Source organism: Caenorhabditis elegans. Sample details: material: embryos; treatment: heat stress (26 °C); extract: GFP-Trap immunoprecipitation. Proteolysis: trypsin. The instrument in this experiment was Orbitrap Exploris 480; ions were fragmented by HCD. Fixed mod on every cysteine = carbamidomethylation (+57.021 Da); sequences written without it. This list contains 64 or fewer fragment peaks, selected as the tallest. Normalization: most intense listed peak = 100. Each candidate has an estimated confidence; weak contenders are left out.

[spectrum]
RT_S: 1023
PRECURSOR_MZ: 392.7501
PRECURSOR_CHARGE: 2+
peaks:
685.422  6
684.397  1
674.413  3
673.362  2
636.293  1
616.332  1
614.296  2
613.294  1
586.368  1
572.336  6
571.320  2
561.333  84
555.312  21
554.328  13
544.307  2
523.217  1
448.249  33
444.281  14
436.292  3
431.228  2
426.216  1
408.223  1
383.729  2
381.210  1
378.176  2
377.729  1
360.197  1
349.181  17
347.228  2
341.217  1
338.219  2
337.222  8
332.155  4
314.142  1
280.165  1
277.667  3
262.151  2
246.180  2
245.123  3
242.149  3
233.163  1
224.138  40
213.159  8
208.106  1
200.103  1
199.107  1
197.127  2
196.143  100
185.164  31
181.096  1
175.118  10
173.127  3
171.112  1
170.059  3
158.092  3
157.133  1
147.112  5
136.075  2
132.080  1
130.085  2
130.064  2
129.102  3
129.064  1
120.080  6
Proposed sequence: VIQPTVK (99%)
Formula: C36H65N9O10
Precursor error: +0.3 ppm
Explained intensity: 24%
Backbone bonds with an ion: 6 of 6
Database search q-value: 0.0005
Protein match: B box-type domain-containing protein (nhl-2, Q19818)
Location: 441-447
Taxon: Caenorhabditis elegans
Residues whose order the peaks leave open: none
Peaks accounted for: 147.112 y1 +K, 246.180 y2 +V, 347.228 y3 +T, 444.281 y4 +P, 572.336 y5 +Q, 685.422 y6 +I, 213.159 b2 +VI, 341.217 b3 +Q, 129.102 y1-H2O, 130.085 y1-NH3, 554.328 y5-H2O, 555.312 y5-NH3, 277.667 y5-H2O 2+, 185.164 a2